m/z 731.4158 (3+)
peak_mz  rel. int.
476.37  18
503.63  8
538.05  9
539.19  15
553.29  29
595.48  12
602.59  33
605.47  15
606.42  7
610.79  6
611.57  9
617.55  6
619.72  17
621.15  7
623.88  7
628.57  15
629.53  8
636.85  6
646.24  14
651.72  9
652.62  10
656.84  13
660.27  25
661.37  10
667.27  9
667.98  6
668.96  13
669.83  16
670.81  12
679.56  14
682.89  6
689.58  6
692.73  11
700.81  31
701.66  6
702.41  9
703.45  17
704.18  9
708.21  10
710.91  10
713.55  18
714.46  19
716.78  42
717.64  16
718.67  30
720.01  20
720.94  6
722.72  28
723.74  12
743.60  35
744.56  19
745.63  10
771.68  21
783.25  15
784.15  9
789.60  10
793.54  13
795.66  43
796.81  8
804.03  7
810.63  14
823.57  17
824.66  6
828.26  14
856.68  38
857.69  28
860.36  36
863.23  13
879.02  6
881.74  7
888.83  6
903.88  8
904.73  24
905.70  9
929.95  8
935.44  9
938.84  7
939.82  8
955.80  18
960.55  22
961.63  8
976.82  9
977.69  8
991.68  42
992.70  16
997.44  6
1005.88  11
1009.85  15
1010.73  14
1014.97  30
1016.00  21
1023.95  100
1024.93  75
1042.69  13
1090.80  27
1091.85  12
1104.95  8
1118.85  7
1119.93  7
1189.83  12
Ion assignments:
m/z 628.57: y6
m/z 743.60: y7
m/z 856.68: y8
m/z 955.80: y9
m/z 1118.85: y10
m/z 538.05: b10 2+
m/z 619.72: b11 2+
m/z 668.96: b12 2+
m/z 783.25: b14 2+
m/z 1023.95: b19 2+
m/z 716.78: b13-H2O 2+
m/z 629.53: y6 13C
m/z 744.56: y7 13C
First choice: KQNTFTIGALYVLDPLTAVK
Estimated probability: 99%
Elemental formula: C102H166N24O29 | Monoisotopic mass: 2191.2253 Da | Intensity explained: 21% | Bonds covered: 6 of 19 | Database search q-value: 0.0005 | Organism: Selaginella moellendorffii | Order taken from the database: K1-L10, P15-V19

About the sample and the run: Sample origin: Selaginella moellendorffii. Sample details: run type: fraction series; material: green tissue; extract: native protein extract, size exclusion chromatography; fraction: SEC fraction 06. Digestion enzyme: trypsin. MS used: Orbitrap Fusion Lumos. Fragment m/z values are accurate only to about 0.5.